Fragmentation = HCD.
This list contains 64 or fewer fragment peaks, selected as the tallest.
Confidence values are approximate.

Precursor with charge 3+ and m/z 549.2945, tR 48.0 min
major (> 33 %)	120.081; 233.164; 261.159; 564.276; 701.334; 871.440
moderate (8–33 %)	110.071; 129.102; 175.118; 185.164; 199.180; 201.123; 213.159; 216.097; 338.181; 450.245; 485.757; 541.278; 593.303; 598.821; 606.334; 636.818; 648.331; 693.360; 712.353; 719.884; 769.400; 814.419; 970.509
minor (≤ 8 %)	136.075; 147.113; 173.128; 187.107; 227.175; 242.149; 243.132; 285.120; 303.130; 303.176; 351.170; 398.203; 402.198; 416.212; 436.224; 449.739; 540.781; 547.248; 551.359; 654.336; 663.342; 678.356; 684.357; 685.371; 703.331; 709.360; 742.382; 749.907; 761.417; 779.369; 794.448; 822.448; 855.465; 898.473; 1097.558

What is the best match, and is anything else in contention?
FLLSSQVGLHPEYR 99%

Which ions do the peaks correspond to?
a2 (233.164); imm. F (120.081); y4 (564.276); y7 (871.440); b2 (261.159); y5 (701.334); y11++ (636.818); y12++ (693.360); y2 (338.181); y8 (970.509); y10++ (593.303); y1 (175.118); internal SQ (216.097); internal LL-CO (199.180); internal LS (201.123); y8++ (485.757); y9-NH3++ (541.278); imm. H (110.071); y6 (814.419); y7++ (436.224); imm. Y (136.075); internal SSQ (303.130); internal LSSQ (416.212); y9-H2O++ (540.781); internal LS-CO (173.128); y12-H2O++ (684.357); y5++ (351.170); internal SSQV (402.198); internal SSQ-H2O (285.120); y13++ (749.907); internal LL (227.175); y4-NH3 (547.248)